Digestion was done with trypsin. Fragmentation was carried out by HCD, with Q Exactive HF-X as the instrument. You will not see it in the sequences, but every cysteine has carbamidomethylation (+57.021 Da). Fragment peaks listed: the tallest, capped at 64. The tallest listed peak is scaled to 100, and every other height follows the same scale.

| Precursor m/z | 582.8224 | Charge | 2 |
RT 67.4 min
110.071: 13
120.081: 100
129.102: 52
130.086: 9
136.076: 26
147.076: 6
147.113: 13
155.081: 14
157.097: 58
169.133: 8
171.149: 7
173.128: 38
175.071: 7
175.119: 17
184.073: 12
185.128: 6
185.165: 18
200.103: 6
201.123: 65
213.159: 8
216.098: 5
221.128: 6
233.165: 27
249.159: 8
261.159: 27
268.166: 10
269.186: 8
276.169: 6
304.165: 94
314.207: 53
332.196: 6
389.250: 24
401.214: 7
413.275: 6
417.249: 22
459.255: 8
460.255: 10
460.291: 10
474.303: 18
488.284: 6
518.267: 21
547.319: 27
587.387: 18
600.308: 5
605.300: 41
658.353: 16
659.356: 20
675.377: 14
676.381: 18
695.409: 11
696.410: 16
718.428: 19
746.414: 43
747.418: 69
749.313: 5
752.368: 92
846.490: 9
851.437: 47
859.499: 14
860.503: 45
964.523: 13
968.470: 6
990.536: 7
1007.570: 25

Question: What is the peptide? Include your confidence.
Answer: SLLVFSGGQTR
Probability correct: 0.99

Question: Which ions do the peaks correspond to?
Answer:
imm(F) 120.081
a2 173.128
y1 175.119
b2 201.123
y2 276.169
b3 314.207
b4 413.275
y5 518.267
y6 605.300
y7 752.368
y8 851.437
y9 964.523

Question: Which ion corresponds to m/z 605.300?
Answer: That peak, m/z 605.300, is y6: the last 6 residues (SGGQTR), charge 1+.

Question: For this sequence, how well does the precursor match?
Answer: The error is +0.3 ppm, given a calculated m/z of 582.8222.